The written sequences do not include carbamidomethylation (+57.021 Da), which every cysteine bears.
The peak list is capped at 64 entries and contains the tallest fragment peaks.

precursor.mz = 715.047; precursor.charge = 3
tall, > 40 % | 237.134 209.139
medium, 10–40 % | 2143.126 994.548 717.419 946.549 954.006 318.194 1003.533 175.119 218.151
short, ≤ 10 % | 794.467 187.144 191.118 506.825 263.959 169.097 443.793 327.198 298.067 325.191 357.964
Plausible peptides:
* HVVSGDDPTKLAEHALNLAR 90%
Mods: none
Formula: C92H151N29O30
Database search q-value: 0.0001
Measured neutral mass: 2142.119 Da
Residues whose order the peaks leave open: V3-D7, P8-L11, A12-E13, H14-A19
Fragment ions: 175.119 y1, 209.139 a2, 237.134 b2, 318.194 b3-H2O, 717.419 y13++, 794.467 y7, 954.006 y18++, 994.548 y9, 1003.533 y19++, 2143.126 precursor

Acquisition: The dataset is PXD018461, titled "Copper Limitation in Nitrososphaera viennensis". The specimen is from Nitrososphaera viennensis EN76. The study examines how the soil ammonia-oxidizing archaeon Nitrososphaera viennensis responds to copper limitation induced by the chelator TETA. Transcriptomics compared copper-limited and copper-replete cultures. Proteomics covered only two copper-limited cultures harvested on day 13, with no control proteomes. Conditions of this sample: strain: EN76; material: cells; treatment: copper limitation (TETA chelator); time: 13 days; extract: TRIzol protein extract. The proteins underwent trypsin digestion. The mass spectrometer used for acquisition was Q Exactive Plus. The software merged each recognised isotope cluster into one peak at charge 1.